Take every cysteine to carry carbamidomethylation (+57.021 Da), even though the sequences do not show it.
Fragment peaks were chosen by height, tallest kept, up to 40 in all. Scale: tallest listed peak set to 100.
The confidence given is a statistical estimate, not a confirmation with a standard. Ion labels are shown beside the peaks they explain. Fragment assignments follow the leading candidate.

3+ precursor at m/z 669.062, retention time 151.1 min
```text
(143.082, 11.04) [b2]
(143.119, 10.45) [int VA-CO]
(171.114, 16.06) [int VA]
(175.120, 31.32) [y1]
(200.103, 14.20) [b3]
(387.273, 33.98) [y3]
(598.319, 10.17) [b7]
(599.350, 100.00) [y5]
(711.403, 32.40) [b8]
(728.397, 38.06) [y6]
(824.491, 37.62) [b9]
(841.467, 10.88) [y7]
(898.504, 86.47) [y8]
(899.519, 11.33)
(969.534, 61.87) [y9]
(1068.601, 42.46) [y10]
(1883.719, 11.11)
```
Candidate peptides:
* AAGADLVLLIVAGLEPDVLR - firm, 99%
Modified residues: none; Chemical formula: C91H157N23O27; Calculated mass: 2004.1619 Da; Intensity explained: 96%; Bonds covered: 13 of 19; Measured neutral mass: 2004.164 Da; Order not fixed by the main ion series: A4-V7, P16-D17, V18-L19

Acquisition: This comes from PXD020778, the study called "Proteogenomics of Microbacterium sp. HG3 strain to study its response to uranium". The specimen is from Microbacterium sp. Sample conditions: strain: HG3. Digested with trypsin. For these measurements the instrument was Q Exactive HF.